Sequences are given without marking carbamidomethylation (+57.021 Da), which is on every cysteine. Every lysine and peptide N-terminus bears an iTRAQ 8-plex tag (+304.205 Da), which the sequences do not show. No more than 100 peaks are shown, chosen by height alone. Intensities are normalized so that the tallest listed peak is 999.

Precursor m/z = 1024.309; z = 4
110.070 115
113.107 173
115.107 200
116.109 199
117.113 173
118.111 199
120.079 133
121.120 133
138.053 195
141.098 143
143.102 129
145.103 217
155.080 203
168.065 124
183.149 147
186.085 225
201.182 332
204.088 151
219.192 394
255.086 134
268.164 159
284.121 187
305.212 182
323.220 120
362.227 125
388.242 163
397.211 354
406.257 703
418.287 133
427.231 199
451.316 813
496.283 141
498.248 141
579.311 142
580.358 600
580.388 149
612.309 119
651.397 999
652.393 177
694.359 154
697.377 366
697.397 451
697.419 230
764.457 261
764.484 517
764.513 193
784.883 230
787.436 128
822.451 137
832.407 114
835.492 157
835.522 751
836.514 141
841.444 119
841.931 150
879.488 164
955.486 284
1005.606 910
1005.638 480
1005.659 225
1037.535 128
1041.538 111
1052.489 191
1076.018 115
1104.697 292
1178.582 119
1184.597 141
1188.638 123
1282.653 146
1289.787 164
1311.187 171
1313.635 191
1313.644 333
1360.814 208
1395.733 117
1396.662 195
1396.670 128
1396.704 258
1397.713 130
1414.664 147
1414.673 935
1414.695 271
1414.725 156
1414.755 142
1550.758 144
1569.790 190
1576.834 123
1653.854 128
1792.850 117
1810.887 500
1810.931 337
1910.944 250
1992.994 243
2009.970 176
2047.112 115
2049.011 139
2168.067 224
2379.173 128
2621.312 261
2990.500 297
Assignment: TPGHPENFETPGIEVTTGPLGQGIANAVGLALAEK - 99%
Modifications: only the fixed ones; Matched intensity: 50%; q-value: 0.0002
Fragment matches: immonium H 110.070; reporter ion 113.107; reporter ion 115.107; reporter ion 116.109; reporter ion 117.113; reporter ion 118.111; reporter ion 121.120; PG internal 155.080; PGI internal 268.164; whole tag 305.212; PGIE internal 397.211; b1 406.257; y1 451.316; y2 580.358; y3 651.397; b4 697.397; y4 764.484; b12++ 784.883; b13-H2O++ 832.407; y5 835.522; b13++ 841.444; b15++ 955.486; y7 1005.638; b7 1037.535; b18-H2O++ 1076.018; y8 1104.697; b8 1184.597; b22++ 1282.653; y10 1289.787; b23++ 1311.187; b9 1313.644; y11 1360.814; b10-H2O 1396.670; b10 1414.695; b12-H2O 1550.758; b14-H2O 1792.850; b14 1810.887; b16-H2O 1992.994; b20 2379.173; b23 2621.312; b27 2990.500

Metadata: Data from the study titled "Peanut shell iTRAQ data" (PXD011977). The sample analysed here came from Arachis hypogaea. Sample details: run type: fraction series; material: shell; extract: high-pH reversed-phase peptide fraction; itraq channels: mixed treatment conditions. Proteolytic enzyme: trypsin. Analysis was carried out on TripleTOF 5600.